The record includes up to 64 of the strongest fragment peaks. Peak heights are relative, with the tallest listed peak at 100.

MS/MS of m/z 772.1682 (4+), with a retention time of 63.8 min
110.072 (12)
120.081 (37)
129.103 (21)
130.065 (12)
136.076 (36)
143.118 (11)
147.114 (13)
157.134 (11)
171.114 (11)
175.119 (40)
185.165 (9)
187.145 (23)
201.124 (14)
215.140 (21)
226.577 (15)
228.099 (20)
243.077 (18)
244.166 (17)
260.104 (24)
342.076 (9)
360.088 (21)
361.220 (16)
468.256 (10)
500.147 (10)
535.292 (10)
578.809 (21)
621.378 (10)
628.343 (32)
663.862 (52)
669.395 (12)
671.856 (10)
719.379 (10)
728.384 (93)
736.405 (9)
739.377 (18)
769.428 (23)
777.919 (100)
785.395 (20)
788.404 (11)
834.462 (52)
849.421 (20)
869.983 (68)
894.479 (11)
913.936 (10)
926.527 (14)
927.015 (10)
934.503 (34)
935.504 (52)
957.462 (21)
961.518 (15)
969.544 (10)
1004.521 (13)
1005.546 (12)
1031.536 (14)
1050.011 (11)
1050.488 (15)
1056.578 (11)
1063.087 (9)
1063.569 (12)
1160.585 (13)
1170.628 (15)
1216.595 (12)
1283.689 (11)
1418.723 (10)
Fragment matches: 175.119 = y1 +R | 535.292 = y9^2+ | 578.809 = y10^2+ +S | 628.343 = y11^2+ +V | 663.862 = y12^2+ +A | 728.384 = y13^2+ +E | 777.919 = y14^2+ +V | 834.462 = y15^2+ +I | 869.983 = y16^2+ +A | 926.527 = y17^2+ +I | 669.395 = b6 | 1418.723 = b13 | 719.379 = y13-H2O^2+ | 1216.595 = b11-H2O | 143.118 = int AV-CO | 171.114 = int AV | 187.145 = int TI-CO | 215.140 = int TI | 136.076 = immonium Y
Candidate: VNKVDLYEN[Deamidated]GTIAIVEAVSPELGNRVER
Est. probability: 0.80
Next best: VNKVDLYENGTIAIVEAVSPELGNRVER at M+1 0.05
Deamidation and a 13C precursor both add about 1 Da.

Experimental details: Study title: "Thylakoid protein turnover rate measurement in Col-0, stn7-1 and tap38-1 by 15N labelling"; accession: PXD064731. Source organism: Arabidopsis thaliana. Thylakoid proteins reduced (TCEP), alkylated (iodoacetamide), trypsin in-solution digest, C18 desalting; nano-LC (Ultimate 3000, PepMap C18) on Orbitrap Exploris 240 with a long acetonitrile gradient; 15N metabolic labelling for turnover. Conditions of this sample: strain: Col-0; genotype: wild type; treatment: 15N metabolic labelling. Proteins were proteolysed with trypsin. MS instrument: Orbitrap Exploris 240 | fragmentation: HCD.